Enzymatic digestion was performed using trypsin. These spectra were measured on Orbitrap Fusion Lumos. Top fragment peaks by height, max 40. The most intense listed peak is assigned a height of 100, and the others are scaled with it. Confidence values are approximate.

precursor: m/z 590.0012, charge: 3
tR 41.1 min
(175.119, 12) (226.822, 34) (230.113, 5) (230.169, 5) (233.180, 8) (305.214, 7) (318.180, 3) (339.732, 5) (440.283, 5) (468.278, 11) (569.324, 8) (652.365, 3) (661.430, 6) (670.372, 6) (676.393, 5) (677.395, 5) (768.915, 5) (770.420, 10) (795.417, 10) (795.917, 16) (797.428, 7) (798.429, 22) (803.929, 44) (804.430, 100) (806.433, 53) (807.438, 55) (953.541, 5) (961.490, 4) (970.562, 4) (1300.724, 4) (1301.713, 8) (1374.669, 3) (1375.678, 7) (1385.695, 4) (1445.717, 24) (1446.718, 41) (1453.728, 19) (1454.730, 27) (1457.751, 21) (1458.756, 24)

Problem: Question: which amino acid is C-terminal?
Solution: R, arginine.

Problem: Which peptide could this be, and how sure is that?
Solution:
  [TMTpro]-YTTQYEAK[TMTpro]R	99%

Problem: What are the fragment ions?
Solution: b4 = 798.43; y1 = 175.12; b1 = 468.28; b2 = 569.32; cleaved tag = 305.21; y3-NH3 = 661.43; b3 = 670.37; a1 = 440.28; y3 2+ = 339.73; y5-NH3 = 953.54; b5 = 961.49; y5 = 970.56; y8 = 1300.72; b3-H2O = 652.37

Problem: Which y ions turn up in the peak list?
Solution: y1, y3, y5 and y8.

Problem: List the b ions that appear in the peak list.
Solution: b1, b2, b3, b4 and b5.

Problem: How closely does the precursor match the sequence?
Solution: The calculated m/z equals 590.0010; accordingly, the error equals +0.3 ppm.

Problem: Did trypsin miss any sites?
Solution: Yes; the enzyme missed 1, after K8.